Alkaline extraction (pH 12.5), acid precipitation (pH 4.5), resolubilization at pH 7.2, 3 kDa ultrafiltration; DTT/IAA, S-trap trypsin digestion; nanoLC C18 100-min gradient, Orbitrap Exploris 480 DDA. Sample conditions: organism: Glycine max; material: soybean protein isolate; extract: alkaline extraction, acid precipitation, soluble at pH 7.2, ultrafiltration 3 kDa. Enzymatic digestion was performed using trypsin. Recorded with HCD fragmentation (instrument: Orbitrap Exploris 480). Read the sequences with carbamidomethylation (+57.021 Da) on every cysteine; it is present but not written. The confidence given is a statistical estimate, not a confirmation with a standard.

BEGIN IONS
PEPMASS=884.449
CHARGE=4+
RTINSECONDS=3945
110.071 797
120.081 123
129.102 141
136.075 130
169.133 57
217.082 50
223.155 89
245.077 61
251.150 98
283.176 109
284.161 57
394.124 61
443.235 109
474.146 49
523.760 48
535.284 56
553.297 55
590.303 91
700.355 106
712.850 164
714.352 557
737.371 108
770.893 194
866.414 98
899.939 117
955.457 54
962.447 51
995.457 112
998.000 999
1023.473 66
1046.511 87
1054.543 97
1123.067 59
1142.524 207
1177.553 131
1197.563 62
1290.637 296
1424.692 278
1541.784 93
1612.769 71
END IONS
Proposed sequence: DENDKLFLAMLHIPVSVSTPGKFEEFFGPGGR (secure)
Modified residues: none
Chemical formula: C162H244N40O47S
Calculated mass: 3533.7653 Da
Matched intensity: 85%
Bonds covered: 16 of 31
Protein match: Cupin type-1 domain-containing protein (LOC100787186, I1L860)
Protein's organism: Glycine max
Residues the ladder does not order: D1-E2, N3-D4, K5-A9, P14-V15, S16-V17, S18-T19, P20-K22, G28-R32
Fragment annotation: {"immonium H": 110.071, "immonium F": 120.081, "a2": 217.082, "LH-CO internal": 223.155, "b2": 245.077, "LH internal": 251.150, "PGK internal": 283.176, "PVS internal": 284.161, "y5": 443.235, "b4": 474.146, "b9(2+)": 523.760, "y6": 590.303, "y13(2+)": 712.850, "b12(2+)": 714.352, "y7": 737.371, "b13(2+)": 770.893, "y8": 866.414, "y17(2+)": 899.939, "y9": 995.457, "y19(2+)": 998.000, "b9": 1046.511, "y20(2+)": 1054.543, "y21(2+)": 1123.067, "y10": 1142.524, "b10": 1177.553, "b11": 1290.637, "y13": 1424.692, "y15": 1612.769}